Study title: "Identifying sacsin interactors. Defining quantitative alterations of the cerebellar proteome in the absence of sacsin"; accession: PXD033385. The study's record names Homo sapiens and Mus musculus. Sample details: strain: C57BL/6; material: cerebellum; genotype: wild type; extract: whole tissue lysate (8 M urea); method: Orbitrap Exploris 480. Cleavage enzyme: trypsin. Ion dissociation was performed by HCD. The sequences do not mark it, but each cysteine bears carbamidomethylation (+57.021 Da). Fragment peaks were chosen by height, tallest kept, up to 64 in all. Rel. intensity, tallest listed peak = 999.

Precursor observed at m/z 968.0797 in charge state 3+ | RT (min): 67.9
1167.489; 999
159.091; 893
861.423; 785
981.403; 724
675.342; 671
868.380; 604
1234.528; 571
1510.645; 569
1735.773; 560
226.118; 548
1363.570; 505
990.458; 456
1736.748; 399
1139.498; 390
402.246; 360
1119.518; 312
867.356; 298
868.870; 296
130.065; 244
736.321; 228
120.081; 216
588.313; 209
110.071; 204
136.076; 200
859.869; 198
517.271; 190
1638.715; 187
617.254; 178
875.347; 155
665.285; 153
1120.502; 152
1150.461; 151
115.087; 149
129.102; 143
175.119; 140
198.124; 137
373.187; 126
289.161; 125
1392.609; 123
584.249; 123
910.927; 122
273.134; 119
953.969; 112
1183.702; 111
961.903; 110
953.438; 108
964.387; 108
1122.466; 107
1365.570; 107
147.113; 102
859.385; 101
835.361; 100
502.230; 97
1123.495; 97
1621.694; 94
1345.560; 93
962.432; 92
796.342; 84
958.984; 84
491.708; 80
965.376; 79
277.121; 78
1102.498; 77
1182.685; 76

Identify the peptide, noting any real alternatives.
ANHGPGMAMNWPQFEDEEWSADLNR
Reliability: almost certain, 99%

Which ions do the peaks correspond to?
1167.49: b11, 159.09: imm(W), 861.42: y7, 981.40: b10, 675.34: y6, 868.38: y14²⁺, 1234.53: y10, 1510.65: y12, 1735.77: y14, 226.12: internal PQ, 1363.57: y11, 990.46: y8, 402.25: y3, 1119.52: y9, 867.36: b9, 736.32: b8, 120.08: imm(F), 588.31: y5, 110.07: imm(H), 859.87: y14-NH3²⁺, 517.27: y4, 1638.72: y13, 617.25: internal PQFED, 665.29: b7, 1150.46: b11-NH3, 175.12: y1, 198.12: internal PQ-CO, 373.19: internal PQF, 289.16: y2, 1392.61: b13, 584.25: b11²⁺, 964.39: b10-NH3, 859.39: y14-H2O²⁺, 502.23: internal PQFE, 1621.69: y13-NH3, 1345.56: y11-H2O, 277.12: internal FE, 1102.50: y9-NH3

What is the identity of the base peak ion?
The m/z 1167.489 peak is b11, meaning the first 11 residues (ANHGPGMAMNW), charge 1+.

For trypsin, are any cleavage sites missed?
Missed cleavages: none.

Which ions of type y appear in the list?
y1, y2, y3, y4, y5, y6, y7, y8, y9, y10, y11, y12, y13 and y14.

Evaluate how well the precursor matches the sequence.
That is an error of -2.1 ppm, since the calculated m/z is 968.0818.